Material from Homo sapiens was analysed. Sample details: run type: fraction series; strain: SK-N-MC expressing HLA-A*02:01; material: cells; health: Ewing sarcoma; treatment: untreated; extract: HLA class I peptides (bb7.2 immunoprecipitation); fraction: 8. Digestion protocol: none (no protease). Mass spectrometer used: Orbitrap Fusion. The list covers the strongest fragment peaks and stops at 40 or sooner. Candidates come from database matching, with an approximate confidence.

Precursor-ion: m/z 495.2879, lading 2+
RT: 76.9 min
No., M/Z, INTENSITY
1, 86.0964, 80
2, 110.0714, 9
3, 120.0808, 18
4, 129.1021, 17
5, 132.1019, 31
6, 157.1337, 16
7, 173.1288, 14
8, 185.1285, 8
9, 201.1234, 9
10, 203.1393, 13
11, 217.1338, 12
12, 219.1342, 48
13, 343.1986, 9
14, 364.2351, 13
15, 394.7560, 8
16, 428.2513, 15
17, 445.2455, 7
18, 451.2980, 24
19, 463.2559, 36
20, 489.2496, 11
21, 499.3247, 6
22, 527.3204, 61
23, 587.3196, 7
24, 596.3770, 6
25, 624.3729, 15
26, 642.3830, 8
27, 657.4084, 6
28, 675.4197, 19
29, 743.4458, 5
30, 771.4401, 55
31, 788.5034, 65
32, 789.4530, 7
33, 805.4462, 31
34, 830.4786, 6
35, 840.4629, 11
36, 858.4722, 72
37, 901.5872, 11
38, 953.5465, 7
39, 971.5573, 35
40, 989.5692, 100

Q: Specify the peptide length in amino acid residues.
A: 9 residues in total.

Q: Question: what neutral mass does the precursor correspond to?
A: Neutral mass = 2 × (m/z − 1.00728) = 988.561 Da.

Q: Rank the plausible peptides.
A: {"ALKDVPFSL": 0.99}

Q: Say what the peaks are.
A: {"imm. L/I": 86.0964, "imm. F": 120.0808, "y1": 132.1019, "a2": 157.1337, "b2": 185.1285, "y2-H2O": 201.1234, "y2": 219.1342, "int. KDV": 343.1986, "b4": 428.2513, "y4-H2O": 445.2455, "y4": 463.2559, "a5": 499.3247, "b5": 527.3204, "a6": 596.3770, "b6": 624.3729, "a7": 743.4458, "b7": 771.4401, "y7": 805.4462, "a8": 830.4786, "b8-H2O": 840.4629, "b8": 858.4722, "precursor": 989.5692}

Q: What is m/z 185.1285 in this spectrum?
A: Identity of m/z 185.1285: b2 - the first 2 residues (AL), charge 1+.

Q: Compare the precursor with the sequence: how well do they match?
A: Error +1.9 ppm vs. calculated m/z 495.2869.